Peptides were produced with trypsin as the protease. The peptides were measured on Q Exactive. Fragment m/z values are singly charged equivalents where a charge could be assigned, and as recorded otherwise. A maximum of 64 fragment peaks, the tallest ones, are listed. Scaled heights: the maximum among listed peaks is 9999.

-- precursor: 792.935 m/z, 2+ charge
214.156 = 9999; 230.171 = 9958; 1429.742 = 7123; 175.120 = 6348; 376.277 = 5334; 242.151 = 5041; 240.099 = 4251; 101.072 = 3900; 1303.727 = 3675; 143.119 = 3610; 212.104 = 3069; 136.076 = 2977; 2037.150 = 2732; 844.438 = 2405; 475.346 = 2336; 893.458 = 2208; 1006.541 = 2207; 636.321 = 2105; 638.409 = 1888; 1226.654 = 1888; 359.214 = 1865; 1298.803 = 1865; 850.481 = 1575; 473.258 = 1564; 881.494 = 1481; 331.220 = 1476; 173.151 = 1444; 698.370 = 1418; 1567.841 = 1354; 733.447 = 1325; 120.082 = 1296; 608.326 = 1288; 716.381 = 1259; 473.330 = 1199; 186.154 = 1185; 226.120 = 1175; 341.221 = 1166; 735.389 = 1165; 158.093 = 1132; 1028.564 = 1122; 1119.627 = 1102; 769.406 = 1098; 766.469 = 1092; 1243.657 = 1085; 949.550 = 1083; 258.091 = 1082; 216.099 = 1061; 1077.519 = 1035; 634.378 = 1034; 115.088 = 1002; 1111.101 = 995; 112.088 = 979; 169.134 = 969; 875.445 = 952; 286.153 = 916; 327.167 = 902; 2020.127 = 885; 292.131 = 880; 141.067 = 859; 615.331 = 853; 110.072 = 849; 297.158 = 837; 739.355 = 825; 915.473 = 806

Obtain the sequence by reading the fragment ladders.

In neutral form, the 2+ precursor at m/z 792.935 has a mass of 1583.855 Da.

y-ion ladder, read starting at the C-terminus, from H2O plus a proton (19.018):
y1 175.120: +156.102 = R
y(n) 850.481: +675.361 = an unassigned stretch
y(n) 949.550: +99.069 = V
y(n) 1226.654: +277.104 = perhaps N + Y (order unknown)
The whole peptide (MH+) lies 358.21 above the last y ion, matching E with the terminal +229.16

b series | from N-terminus | start H+ (1.007):
b1 359.214: +358.207 = E with the terminal +229.16
b2 473.258: +114.044 = N
b3 636.321: +163.063 = Y
b4 735.389: +99.068 = V
b6 893.458: +158.069 = perhaps A + S, or G + T (order unknown)
b7 1006.541: +113.083 = L/I
b8 1119.627: +113.086 = L/I
Between the last b ion and the whole peptide (MH+ - H2O): 447.23 = an unassigned stretch

Across the two ladders, b 1119.627 to the complement of y 175.120: 291.12 = perhaps Q + Y (order unknown)

Reading, N- to C-terminus: [+229.1629]-ENYV<gap 158.069>LL<gap 291.12>R (unresolved stretches are given as masses). Mass does not tell L from I, so L stands for either.

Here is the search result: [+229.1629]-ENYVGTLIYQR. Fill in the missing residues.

158.069 = GT (calculated 158.069)
291.12 = YQ (calculated 291.122)
Calculated mass 1583.851 Da; observed 1583.855 Da.

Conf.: firm, 99%
Explained peaks:
y1+ 175.120
y7+ 850.481
y8+ 949.550
y10+ 1226.654
b1+ 359.214
b2+ 473.258
b3+ 636.321
b4+ 735.389
b6+ 893.458
b7+ 1006.541
b8+ 1119.627
y1-NH3+ 158.093
y2-NH3+ 286.153
b6-H2O+ 875.445
a1+ 331.220
a3+ 608.326
immonium Q 101.072
immonium R-NH3 112.088
immonium Y 136.076
whole tag 230.171